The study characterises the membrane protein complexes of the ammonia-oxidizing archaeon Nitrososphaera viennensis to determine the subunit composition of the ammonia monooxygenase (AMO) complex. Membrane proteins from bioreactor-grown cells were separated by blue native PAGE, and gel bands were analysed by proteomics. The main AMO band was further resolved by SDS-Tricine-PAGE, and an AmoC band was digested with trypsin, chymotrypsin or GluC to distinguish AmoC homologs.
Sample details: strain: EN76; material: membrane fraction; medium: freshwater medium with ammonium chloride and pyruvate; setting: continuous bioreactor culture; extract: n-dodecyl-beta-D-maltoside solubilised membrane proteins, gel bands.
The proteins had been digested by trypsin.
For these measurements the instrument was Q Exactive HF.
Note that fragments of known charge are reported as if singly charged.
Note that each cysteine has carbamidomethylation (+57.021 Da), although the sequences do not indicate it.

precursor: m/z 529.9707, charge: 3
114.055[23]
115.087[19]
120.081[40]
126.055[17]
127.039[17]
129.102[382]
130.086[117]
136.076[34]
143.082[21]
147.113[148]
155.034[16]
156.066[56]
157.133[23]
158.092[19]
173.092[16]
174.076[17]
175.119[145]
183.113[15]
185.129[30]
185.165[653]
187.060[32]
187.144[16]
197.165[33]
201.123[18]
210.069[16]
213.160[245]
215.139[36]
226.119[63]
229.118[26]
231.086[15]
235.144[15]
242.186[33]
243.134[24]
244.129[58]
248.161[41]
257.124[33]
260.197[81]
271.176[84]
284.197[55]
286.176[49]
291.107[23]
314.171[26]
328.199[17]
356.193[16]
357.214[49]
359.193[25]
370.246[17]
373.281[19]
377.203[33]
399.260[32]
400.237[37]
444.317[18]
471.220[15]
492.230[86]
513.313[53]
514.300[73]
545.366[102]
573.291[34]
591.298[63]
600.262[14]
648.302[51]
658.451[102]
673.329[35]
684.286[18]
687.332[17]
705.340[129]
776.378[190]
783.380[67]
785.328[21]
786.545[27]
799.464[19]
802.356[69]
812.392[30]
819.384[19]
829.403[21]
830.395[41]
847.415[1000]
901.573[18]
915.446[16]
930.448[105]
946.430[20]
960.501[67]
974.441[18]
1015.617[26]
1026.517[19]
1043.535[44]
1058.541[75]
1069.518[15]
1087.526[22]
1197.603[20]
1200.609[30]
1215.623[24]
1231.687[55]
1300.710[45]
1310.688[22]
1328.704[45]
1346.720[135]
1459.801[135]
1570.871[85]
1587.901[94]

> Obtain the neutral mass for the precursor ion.
Result 1586.890 Da; calc: (m/z − 1.00728) × 3.

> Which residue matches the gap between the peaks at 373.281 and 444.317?
gap=71.036; residue=alanine (A); residue mass=71.037

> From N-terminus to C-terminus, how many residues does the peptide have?
14 residues long.

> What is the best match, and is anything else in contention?
KLDTDNDKITALIK
Confidence in the match: 99%

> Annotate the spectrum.
129.10 [y1-H2O]; 147.11 [y1]; 1346.72 [y12]; 1459.80 [y13]; 130.09 [y1-NH3]; 930.45 [b8]; 658.45 [y6]; 545.37 [y5]; 1587.90 [precursor]; 260.20 [y2]; 802.36 [b7]; 1231.69 [y11]; 357.21 [b3]; 286.18 [internal ITA]; 1300.71 [a12]; 1328.70 [b12]; 1043.54 [b9]; 573.29 [b5]; 242.19 [b2]; 399.26 [internal ITAL]; 786.55 [y7]; 1015.62 [y9]; 1215.62 [b11]; 1310.69 [b12-H2O]; 785.33 [b7-NH3]; 1197.60 [b11-H2O]; 373.28 [y3]; 1026.52 [b9-NH3]; 444.32 [y4]; 901.57 [y8]; 687.33 [b6]; 187.14 [y3++]

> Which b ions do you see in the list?
b2, b3, b5, b6, b7, b8, b9, b11 and b12.

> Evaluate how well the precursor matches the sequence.
The expected m/z is 529.9699, making the error +1.5 ppm.

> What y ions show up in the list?
y1, y2, y3, y4, y5, y6, y7, y8, y9, y11, y12 and y13.